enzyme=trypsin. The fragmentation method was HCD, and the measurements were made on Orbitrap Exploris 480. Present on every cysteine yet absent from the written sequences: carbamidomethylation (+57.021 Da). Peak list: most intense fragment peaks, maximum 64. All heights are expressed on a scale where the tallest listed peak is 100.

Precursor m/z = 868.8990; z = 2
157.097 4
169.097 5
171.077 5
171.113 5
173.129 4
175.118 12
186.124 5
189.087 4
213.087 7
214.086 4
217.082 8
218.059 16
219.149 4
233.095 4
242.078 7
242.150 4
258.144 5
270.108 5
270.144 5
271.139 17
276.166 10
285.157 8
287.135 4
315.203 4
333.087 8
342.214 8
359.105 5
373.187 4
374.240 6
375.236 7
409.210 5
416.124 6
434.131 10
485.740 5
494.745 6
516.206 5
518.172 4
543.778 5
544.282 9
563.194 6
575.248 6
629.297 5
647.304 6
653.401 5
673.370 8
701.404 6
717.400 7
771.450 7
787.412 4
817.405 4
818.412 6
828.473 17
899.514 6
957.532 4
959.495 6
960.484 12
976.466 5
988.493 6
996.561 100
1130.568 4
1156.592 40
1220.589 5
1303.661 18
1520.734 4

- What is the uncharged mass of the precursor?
  1735.783 Da, obtained as 2 × (m/z − 1.00728).

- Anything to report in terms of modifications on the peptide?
  The answer is no.

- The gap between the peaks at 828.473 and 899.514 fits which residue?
  The difference is 71.041, which corresponds to alanine (A), residue mass 71.037.

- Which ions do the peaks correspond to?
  [(169.097, "internal PA"), (175.118, "y1"), (189.087, "internal DT-CO"), (217.082, "internal DT"), (218.059, "b2"), (276.166, "y2"), (333.087, "b3"), (375.236, "y3"), (416.124, "b4-H2O"), (434.131, "b4"), (563.194, "b5-H2O"), (771.450, "y6"), (828.473, "y7"), (899.514, "y8"), (996.561, "y9"), (1156.592, "y10"), (1303.661, "y11")]

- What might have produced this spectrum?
  #1 GCDTFCPAGPWLVTR - 99%

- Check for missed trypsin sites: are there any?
  None.